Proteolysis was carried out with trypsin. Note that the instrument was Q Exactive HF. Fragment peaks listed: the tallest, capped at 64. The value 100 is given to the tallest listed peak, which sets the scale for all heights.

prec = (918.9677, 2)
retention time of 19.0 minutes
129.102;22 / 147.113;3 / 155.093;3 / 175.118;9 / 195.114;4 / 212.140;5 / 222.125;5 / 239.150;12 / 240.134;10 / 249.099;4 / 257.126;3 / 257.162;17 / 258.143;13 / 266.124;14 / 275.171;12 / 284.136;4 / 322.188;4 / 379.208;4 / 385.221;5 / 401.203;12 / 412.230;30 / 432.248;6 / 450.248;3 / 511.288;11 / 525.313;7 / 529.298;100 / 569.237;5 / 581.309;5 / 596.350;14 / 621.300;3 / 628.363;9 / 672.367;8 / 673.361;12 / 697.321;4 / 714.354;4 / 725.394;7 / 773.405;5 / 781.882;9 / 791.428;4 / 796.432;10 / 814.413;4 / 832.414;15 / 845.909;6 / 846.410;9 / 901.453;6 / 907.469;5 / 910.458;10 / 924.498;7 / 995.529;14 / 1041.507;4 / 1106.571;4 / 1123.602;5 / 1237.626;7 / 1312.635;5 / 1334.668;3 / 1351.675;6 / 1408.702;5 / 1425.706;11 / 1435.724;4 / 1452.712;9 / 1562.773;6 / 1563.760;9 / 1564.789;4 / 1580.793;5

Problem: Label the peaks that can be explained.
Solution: y1 (147.11) | y2 (275.17) | y3 (412.23) | y4 (525.31) | y5 (596.35) | y6 (725.39) | y7 (796.43) | y8 (924.50) | y9 (995.53) | y10 (1123.60) | y11 (1237.63) | y12 (1351.68) | y13 (1452.71) | y14 (1580.79) | b2 (257.16) | b3 (385.22) | b6 (714.35) | b9 (1041.51) | b11(2+) (621.30) | b12 (1312.64) | b13 (1425.71) | b14 (1562.77) | b14(2+) (781.88) | b15(2+) (845.91) | y1-H2O (129.10) | y2-NH3 (258.14) | y8-NH3 (907.47) | y10-NH3 (1106.57) | y14-NH3 (1563.76) | y15-NH3(2+) (846.41) | b2-H2O (239.15) | b2-NH3 (240.13) | b6-NH3 (697.32) | b13-NH3 (1408.70) | p-NH3(2+) (910.46) | QQ internal (257.13) | HQ internal (266.12) | ALH internal (322.19) | LHQ internal (379.21) | ALHQ internal (450.25)

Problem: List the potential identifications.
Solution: KQQTNNQAQAEALHQK
Reliability: 99%
Close rivals: none found

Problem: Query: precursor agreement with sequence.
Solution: The m/z should be 918.9692 in theory, so the error is -1.6 ppm.